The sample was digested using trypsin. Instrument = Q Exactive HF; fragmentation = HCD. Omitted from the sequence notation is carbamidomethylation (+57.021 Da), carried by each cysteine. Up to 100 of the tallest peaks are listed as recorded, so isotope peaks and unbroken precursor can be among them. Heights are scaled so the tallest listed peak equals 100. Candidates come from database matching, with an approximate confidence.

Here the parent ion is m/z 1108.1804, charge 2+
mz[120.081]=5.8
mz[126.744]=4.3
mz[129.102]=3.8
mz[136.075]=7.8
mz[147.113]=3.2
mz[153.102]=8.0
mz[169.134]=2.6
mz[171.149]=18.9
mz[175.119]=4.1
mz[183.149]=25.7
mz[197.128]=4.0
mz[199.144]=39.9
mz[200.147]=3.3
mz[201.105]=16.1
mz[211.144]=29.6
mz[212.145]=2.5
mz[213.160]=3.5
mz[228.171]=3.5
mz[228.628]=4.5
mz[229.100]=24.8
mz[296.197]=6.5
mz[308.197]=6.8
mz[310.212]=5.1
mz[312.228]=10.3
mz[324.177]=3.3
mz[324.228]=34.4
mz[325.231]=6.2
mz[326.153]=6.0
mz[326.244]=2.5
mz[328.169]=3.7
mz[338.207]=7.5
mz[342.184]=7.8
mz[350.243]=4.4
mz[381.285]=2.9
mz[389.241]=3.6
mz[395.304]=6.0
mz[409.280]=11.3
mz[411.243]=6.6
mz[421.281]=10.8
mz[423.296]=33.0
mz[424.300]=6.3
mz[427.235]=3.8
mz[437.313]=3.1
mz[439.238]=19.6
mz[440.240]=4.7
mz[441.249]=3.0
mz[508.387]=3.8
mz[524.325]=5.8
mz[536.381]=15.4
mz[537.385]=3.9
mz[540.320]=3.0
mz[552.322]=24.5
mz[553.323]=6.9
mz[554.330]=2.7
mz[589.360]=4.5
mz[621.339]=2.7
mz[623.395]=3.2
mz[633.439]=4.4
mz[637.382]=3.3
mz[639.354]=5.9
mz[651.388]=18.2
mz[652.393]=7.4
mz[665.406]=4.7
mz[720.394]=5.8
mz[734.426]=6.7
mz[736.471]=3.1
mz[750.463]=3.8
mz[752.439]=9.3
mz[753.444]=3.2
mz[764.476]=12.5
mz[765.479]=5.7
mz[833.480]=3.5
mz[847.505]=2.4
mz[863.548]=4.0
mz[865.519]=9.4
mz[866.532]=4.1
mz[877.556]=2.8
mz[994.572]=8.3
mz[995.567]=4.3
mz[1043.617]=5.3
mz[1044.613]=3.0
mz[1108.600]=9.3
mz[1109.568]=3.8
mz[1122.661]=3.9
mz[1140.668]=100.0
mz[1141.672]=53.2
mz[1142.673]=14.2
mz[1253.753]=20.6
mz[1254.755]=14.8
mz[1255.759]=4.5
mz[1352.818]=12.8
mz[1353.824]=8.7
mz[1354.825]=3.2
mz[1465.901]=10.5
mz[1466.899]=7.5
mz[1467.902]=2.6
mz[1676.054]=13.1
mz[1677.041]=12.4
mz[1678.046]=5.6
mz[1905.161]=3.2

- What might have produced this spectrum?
  VVLPMPILVLPPIIMSILEK
Reliability: 0.99
Could also be: nothing close

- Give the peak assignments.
  147.113 = y1; 389.241 = y3; 589.360 = y5; 720.394 = y6; 833.480 = y7; 1043.617 = y9; 1140.668 = y10; 1253.753 = y11; 1352.818 = y12; 1465.901 = y13; 1676.054 = y15; 199.144 = b2; 312.228 = b3; 409.280 = b4; 540.320 = b5; 637.382 = b6; 750.463 = b7; 863.548 = b8; 129.102 = y1-H2O; 1122.661 = y10-H2O; 171.149 = a2; 381.285 = a4; 308.197 = internal LPP; 310.212 = internal VLP; 324.228 = internal PIL; 326.153 = internal PMP; 326.244 = internal ILV; 342.184 = internal LPM; 421.281 = internal LPPI; 423.296 = internal PILV; 439.238 = internal LPMP; 441.249 = internal VLPM; 536.381 = internal PILVL; 552.322 = internal PMPIL; 639.354 = internal PPIIMS; 651.388 = internal PMPILV; 200.147 = b2+i; 325.231 = internal PIL+i; 424.300 = internal PILV+i; 440.240 = internal LPMP+i; 537.385 = internal PILVL+i; 553.323 = internal PMPIL+i; 554.330 = internal PMPIL+2i; 652.393 = internal PMPILV+i; 1044.613 = y9+i; 1141.672 = y10+i; 1142.673 = y10+2i; 1254.755 = y11+i; 1255.759 = y11+2i; 1353.824 = y12+i; 1354.825 = y12+2i; 1466.899 = y13+i; 1467.902 = y13+2i

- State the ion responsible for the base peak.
  That peak, m/z 1140.668, is y10: the last 10 residues (PPIIMSILEK), charge 1+.